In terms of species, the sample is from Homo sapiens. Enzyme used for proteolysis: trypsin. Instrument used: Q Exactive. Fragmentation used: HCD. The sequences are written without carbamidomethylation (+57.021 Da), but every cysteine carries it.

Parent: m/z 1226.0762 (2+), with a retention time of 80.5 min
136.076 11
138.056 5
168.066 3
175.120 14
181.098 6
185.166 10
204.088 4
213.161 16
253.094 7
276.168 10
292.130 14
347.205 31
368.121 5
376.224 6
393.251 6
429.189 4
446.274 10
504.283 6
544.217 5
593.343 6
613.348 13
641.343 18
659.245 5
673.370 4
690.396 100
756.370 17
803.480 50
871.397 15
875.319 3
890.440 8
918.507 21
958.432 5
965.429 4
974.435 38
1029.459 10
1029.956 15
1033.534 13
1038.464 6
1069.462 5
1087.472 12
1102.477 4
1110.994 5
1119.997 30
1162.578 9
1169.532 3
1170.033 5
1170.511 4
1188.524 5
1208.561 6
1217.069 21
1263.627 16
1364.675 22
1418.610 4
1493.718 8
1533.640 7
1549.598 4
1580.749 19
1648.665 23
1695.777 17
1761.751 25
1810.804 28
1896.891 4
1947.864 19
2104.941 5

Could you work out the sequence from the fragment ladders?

The precursor at m/z 1226.0762 with charge 2+ has a neutral mass of 2450.138 Da.

y-ion ladder, read starting at the C-terminus, from H2O plus a proton (19.018):
y1 175.120: +156.102 = R
y2 276.168: +101.048 = T
y3 347.205: +71.037 = A
y4 446.274: +99.069 = V
y5 593.343: +147.069 = F
y6 690.396: +97.053 = P
y7 803.480: +113.084 = L/I
y8 918.507: +115.027 = D
y9 1033.534: +115.027 = D
y10 1162.578: +129.044 = E
y11 1263.627: +101.049 = T
y12 1364.675: +101.048 = T
y13 1493.718: +129.043 = E
y14 1580.749: +87.031 = S
y15 1695.777: +115.028 = D
y16 1810.804: +115.027 = D
y17 1947.864: +137.060 = H
Going from the last y ion to the whole peptide (MH+): 503.28 = unidentified residues

The b series goes from the N-terminus, and its starting value is a proton (1.007):
b2 213.161: +212.154 = a mass that would fit L/I + V
b3 376.224: +163.063 = Y
b4 504.283: +128.059 = Q
b5 641.343: +137.060 = H
b6 756.370: +115.027 = D
b7 871.397: +115.027 = D
b8 958.432: +87.035 = S
b9 1087.472: +129.040 = E
b10 1188.524: +101.052 = T
b12 1418.610: +230.086 = a mass that would fit E + T
b13 1533.640: +115.030 = D
b14 1648.665: +115.025 = D
b15 1761.751: +113.086 = L/I
b ion 2104.941: +343.190 = unidentified residues
Final b -> MH+ less water: 328.19 = unidentified residues

The steps fix [212.154 Da]YQHDDSETTEDDLPFVATR, where a mass stands for residues that they leave open. L = Leu or Ile.

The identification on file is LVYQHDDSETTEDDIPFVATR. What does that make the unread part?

212.154 = LV (calculated 212.152)
The whole peptide comes to 2450.124 Da, against 2450.138 measured.

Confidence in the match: 99%
Marked peaks: y6 690.396 | y7 803.480 | y17(2+) 974.435 | y3 347.205 | y19(2+) 1119.997 | y16 1810.804 | b15 1761.751 | b14 1648.665 | y12 1364.675 | y8 918.507 | prec-H2O(2+) 1217.069 | y17 1947.864 | y14 1580.749 | b5 641.343 | y15 1695.777 | b6 756.370 | b2 213.161 | y11 1263.627 | y18-NH3(2+) 1029.956 | b7 871.397 | y1 175.120 | internal YQ 292.130 | a5 613.348 | y9 1033.534 | b9 1087.472 | imm. Y 136.076 | y2 276.168 | y18-H2O(2+) 1029.459 | y4 446.274 | a2 185.166 | y10 1162.578 | y13 1493.718 | b13 1533.640 | internal HD 253.094 | b3 376.224 | y18(2+) 1038.464 | y5 593.343 | b4 504.283 | b8 958.432 | y20(2+) 13C 1170.033 | b18 2104.941 | b10 1188.524 | internal YQHD 544.217 | b9-H2O 1069.462 | y19-H2O(2+) 1110.994 | internal HDD 368.121 | internal YQH 429.189 | y6-NH3 673.370 | b12 1418.610 | y17-H2O(2+) 965.429 | b10-H2O 1170.511 | y20(2+) 1169.532